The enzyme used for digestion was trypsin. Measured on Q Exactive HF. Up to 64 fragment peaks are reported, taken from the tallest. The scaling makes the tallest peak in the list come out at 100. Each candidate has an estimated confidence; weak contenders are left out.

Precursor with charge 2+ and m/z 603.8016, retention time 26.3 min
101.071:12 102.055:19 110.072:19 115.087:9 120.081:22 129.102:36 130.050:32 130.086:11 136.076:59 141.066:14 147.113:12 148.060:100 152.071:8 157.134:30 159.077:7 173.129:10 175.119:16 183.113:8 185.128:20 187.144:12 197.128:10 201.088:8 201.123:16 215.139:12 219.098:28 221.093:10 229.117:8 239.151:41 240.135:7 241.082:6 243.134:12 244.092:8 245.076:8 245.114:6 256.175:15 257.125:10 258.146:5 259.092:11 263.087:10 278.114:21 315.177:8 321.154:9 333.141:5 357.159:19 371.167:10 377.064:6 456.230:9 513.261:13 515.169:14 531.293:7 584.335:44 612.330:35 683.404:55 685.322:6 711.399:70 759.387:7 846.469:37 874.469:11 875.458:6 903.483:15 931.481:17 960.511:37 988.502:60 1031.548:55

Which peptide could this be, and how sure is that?
VRPC(+57.02)VVYGGAE [0.99]

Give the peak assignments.
102.06 (immonium E); 130.05 (y1-H2O); 136.08 (immonium Y); 148.06 (y1); 201.09 (y2-H2O); 219.10 (y2); 239.15 (b2-NH3); 256.18 (b2); 278.11 (internal YGG); 333.14 (y4); 357.16 (internal PC(+57.02)V); 456.23 (internal PC(+57.02)VV); 513.26 (b4); 584.34 (a5); 612.33 (b5); 683.40 (a6); 711.40 (b6); 846.47 (a7); 874.47 (b7); 903.48 (a8); 931.48 (b8); 960.51 (a9); 988.50 (b9)

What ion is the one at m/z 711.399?
Assignment for m/z 711.399: b6, i.e. the first 6 residues (VRPCVV), charge 1+.

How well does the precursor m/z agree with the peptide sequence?
Error in ppm: +1.9 (calculated m/z 603.8004).

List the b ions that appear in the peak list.
b2, b4, b5, b6, b7, b8 and b9.